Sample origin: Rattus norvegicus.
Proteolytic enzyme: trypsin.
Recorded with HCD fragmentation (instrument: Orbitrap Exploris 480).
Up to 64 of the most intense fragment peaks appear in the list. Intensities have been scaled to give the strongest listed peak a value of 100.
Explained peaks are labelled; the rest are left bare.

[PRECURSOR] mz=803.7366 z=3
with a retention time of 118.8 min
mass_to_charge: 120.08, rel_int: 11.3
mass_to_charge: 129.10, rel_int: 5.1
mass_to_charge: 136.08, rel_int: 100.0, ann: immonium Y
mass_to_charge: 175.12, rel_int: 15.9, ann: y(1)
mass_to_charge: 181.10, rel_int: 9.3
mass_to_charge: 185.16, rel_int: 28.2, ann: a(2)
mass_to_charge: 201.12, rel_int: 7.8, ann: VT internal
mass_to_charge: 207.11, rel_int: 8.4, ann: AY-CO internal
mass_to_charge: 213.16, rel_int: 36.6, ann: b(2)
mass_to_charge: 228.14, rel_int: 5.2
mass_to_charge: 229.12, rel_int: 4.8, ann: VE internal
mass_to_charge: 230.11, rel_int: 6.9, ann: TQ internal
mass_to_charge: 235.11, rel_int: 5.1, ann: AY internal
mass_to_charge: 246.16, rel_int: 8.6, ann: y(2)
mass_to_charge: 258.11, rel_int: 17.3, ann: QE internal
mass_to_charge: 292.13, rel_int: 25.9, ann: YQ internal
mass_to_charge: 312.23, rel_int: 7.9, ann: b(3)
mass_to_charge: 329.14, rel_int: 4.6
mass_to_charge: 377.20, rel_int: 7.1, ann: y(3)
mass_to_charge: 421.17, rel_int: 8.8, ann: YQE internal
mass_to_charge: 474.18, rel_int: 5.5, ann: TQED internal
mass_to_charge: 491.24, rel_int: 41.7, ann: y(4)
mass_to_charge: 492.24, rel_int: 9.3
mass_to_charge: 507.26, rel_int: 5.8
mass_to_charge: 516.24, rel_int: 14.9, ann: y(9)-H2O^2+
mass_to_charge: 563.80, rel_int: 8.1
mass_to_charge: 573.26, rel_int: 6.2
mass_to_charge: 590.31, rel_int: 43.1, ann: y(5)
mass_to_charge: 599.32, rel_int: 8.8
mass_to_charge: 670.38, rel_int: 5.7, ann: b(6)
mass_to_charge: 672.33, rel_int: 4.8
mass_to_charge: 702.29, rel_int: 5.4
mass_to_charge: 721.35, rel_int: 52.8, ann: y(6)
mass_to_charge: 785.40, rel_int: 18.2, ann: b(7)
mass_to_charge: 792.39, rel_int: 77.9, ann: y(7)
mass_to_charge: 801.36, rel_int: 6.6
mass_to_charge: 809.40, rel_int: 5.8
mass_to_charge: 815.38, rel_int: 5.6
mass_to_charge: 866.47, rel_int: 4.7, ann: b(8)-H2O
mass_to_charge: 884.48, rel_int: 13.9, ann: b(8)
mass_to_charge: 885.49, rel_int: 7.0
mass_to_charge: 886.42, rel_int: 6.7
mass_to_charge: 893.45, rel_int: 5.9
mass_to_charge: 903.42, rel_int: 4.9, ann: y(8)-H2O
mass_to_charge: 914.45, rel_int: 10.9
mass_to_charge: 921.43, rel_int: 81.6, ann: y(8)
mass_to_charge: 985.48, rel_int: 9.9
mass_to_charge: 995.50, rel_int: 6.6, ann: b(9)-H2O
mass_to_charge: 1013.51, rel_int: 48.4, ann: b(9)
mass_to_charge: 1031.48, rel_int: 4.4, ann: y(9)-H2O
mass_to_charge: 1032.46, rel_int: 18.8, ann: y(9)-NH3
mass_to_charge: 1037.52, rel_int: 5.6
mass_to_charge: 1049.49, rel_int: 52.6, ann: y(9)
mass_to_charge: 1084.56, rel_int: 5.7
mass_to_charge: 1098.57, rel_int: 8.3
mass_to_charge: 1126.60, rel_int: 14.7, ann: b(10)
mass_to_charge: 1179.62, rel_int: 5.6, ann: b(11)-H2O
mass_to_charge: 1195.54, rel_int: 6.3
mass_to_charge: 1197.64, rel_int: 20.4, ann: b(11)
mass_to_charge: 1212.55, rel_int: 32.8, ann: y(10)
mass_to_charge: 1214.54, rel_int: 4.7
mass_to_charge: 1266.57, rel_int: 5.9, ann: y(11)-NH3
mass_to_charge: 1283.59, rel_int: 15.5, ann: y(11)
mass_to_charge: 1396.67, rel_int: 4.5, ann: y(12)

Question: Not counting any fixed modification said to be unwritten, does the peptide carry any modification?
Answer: No modifications to list.

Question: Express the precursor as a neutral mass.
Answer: 2408.188 Da, i.e. (m/z − 1.00728) × 3.

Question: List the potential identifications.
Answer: LVVTQEDVELAYQEAMVNMAR
Posterior probability: 0.99
Not ruled out: none

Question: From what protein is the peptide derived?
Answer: Selenide, water dikinase 1 (Sephs1, A6JLZ9), residues 226 to 246.